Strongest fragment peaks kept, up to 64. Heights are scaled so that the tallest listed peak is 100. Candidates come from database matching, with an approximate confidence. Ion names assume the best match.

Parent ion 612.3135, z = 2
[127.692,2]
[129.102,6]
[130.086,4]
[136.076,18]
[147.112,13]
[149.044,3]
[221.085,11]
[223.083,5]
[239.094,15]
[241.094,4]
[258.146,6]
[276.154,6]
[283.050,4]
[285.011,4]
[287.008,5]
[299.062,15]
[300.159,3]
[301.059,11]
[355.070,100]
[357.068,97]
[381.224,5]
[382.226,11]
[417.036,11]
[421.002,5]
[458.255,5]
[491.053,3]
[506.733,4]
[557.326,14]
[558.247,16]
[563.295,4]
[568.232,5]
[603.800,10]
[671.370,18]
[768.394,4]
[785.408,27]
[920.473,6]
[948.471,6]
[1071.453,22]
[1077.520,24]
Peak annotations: y(1) +K 147.112, y(2) +E 276.154, b(4) 458.255, b(5) +V 557.326, b(6) +N 671.370, b(7) +N 785.408, b(8) +Y 948.471, b(9) +E 1077.520, y(1)-H2O 129.102, y(1)-NH3 130.086, y(2)-H2O 258.146, b(7)-NH3 768.394, a(8) 920.473, p-NH3(2+) 603.800, imm Y 136.076
Proposed peptides:
* RMGIVNNYEK (prob. 99%)
Elemental formula: C52H86N16O16S | Calculated mass: 1222.6128 Da | Measured neutral mass: 1222.612 Da

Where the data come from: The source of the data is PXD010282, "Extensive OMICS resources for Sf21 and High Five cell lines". The study's record names Spodoptera frugiperda and Trichoplusia ni. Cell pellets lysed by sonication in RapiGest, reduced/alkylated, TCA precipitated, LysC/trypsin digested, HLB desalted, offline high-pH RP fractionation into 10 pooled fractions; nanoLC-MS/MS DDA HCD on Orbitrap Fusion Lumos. Sample details: strain: High Five; material: cells; extract: tryptic peptides, high pH reversed-phase prefractionated; method: MaxQuant Andromeda peak list, HCD FTMS. Enzyme used for proteolysis: trypsin. Fragments with a clear isotope pattern were recalculated as singly charged ions.